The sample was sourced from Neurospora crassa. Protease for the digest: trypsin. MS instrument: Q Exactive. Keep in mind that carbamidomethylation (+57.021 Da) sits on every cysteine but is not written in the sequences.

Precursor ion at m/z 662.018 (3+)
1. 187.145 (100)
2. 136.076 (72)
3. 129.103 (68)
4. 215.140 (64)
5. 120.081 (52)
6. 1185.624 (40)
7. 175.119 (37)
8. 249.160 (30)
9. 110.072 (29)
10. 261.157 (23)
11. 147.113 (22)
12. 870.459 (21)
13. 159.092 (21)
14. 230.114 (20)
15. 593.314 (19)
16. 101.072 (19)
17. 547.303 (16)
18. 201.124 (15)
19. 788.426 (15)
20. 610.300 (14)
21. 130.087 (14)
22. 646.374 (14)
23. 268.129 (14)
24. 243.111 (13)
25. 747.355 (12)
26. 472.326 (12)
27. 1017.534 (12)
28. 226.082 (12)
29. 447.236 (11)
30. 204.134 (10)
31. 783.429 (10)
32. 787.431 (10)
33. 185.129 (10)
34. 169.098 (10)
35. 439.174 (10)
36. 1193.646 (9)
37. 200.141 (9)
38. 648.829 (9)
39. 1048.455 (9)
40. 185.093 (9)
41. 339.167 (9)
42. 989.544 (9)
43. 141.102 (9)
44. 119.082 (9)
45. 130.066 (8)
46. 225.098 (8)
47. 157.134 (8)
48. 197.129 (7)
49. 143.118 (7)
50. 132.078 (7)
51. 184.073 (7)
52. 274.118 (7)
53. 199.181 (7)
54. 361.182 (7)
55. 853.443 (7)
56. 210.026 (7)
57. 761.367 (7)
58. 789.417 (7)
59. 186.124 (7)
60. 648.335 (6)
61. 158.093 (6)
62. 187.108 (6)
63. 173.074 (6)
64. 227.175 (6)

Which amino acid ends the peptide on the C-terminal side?
Arginine, i.e. R.

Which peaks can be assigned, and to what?
175.119: y1
547.303: y4
646.374: y5
783.429: y6
870.459: y7
1017.534: y8
1185.624: y10
593.314: y10++
215.140: b2
158.093: y1-NH3
853.443: y7-NH3
648.335: y11-H2O++
648.829: y11-NH3++
197.129: b2-H2O
187.145: a2
141.102: PA-CO internal
169.098: PA internal
199.181: LI-CO internal
225.098: SH internal
227.175: LI internal
230.114: TQ internal
243.111: QN internal
101.072: imm. Q
110.072: imm. H
120.081: imm. F

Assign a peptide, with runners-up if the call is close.
TLITQNQPAFSHVMQLR (99%)

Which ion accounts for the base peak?
The peak at m/z 187.145 is a2: the first 2 residues (TL), charge 1+, minus CO.

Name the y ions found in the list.
y1, y4, y5, y6, y7, y8 and y10.